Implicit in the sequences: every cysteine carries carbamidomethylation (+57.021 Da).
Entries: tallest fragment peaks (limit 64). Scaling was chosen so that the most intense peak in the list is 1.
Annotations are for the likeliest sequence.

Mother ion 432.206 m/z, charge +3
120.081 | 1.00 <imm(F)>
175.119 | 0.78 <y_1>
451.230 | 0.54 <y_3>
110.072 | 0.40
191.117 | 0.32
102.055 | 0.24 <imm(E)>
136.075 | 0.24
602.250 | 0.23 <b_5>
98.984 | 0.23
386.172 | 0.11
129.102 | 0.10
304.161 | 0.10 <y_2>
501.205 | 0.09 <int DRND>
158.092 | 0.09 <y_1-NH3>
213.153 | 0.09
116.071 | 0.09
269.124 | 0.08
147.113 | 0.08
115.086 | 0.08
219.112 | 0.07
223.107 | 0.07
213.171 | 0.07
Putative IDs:
* TDRNDELFER, 90%
Mods: none | Theoretical neutral mass: 1293.5949 Da | Explained intensity: 60% | Cleavages seen: 4 of 9 | Measured neutral mass: 1293.596 Da | Order not fixed by the main ion series: T1-D5, E6-L7

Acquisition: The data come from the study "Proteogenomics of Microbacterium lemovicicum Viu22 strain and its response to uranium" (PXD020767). Species of origin: Microbacterium sp. LEw-1055. The protease here was trypsin. The instrument was Q Exactive HF.